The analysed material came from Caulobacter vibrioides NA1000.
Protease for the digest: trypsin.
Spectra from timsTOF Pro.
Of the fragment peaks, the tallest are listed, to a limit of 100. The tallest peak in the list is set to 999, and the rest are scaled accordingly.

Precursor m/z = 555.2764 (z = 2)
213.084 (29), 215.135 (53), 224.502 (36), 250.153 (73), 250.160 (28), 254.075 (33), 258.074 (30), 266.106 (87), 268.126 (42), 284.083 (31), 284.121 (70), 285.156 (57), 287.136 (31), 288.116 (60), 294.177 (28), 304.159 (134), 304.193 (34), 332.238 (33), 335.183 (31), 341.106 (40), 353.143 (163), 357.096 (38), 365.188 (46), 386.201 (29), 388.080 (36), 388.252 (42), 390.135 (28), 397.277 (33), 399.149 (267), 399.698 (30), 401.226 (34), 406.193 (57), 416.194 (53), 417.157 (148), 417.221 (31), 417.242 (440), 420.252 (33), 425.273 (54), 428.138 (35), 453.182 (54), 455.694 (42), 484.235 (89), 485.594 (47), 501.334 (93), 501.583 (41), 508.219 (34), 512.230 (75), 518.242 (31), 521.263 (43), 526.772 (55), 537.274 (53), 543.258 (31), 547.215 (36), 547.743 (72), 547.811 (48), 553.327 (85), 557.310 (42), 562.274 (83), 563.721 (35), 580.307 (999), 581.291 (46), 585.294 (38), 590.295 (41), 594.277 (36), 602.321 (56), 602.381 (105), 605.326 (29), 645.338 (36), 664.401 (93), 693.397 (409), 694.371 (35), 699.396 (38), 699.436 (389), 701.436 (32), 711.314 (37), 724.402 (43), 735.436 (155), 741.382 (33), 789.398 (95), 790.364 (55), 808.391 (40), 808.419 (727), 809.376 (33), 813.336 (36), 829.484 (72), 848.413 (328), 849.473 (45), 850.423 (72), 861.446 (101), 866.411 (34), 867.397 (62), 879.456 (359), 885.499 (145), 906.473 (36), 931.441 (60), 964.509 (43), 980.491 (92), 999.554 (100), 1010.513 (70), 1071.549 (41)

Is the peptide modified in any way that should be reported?
Nope.

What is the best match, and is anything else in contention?
ETADLYLER
Confidence: 99%

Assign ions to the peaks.
580.307,y4
808.419,y6
417.242,y3
693.397,y5
879.456,y7
399.149,b4-H2O
417.157,b4
304.159,y2
861.446,y7-H2O
980.491,y8
512.230,b5-H2O
284.121,b3-H2O
288.116,internal TAD
406.193,internal YLE
287.136,y2-NH3
213.084,b2-H2O

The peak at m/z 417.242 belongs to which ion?
At m/z 417.242: y3, corresponding to the last 3 residues (LER), charge 1+.